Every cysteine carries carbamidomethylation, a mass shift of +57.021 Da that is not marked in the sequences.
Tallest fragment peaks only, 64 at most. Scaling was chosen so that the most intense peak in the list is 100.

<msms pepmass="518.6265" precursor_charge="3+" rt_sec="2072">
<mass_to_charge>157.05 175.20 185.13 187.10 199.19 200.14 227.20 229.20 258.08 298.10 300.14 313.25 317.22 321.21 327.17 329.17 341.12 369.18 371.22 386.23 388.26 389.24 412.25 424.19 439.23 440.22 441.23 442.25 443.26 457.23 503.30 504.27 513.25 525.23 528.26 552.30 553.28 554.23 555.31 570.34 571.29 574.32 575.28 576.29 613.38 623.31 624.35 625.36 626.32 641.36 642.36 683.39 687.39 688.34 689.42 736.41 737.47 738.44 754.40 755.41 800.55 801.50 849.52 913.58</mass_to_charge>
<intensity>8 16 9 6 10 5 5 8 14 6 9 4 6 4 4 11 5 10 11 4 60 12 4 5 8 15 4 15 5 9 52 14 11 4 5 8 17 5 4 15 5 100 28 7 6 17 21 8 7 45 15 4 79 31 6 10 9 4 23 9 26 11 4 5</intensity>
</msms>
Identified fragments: y1 at 175.20, y3 at 317.22, y4 at 388.26, y5 at 503.30, y6 at 574.32, y7 at 687.39, y8 at 800.55, y9 at 913.58, b4 at 386.23, b5 at 457.23, b6 at 570.34, b7 at 641.36, b8 at 754.40, y1-H2O at 157.05, y4-NH3 at 371.22, b3-NH3 at 298.10, b5-H2O at 439.23, b5-NH3 at 440.22, b6-H2O at 552.30, b6-NH3 at 553.28, b7-H2O at 623.31, b7-NH3 at 624.35, b8-H2O at 736.41, b9-H2O at 849.52, a7 at 613.38, y4 isotope at 389.24, b5-NH3 isotope at 441.23, y5 isotope at 504.27, b6-NH3 isotope at 554.23, b6 isotope at 571.29, y6 isotope at 575.28, b7-NH3 isotope at 625.36, b7 isotope at 642.36, y7 isotope at 688.34, b8 isotope at 755.41, y8 isotope at 801.50
Peptide: QADAALALLLADAAAR (very strong)
Mods: none | Calculated mass: 1552.8573 Da | Matched intensity: 79% | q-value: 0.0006 | From protein: Uncharacterized protein (CHLRE_07g350950v5, A0A2K3DLC4) | Position in protein: 141-156

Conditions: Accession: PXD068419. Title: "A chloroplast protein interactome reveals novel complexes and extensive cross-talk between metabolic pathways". The sample was sourced from Chlamydomonas reinhardtii. Conditions of this sample: material: cells; genotype: expressing Venus-3xFLAG-tagged chloroplast protein; treatment: anti-FLAG affinity purification; medium: TP medium, air bubbling, 150 umol photons m-2 s-1 light; extract: FLAG pull-down eluate, in-gel tryptic digest. The protease here was trypsin. Instrument for these spectra: Orbitrap Fusion Lumos. Fragments were measured at unit resolution, so match them within 0.5 m/z.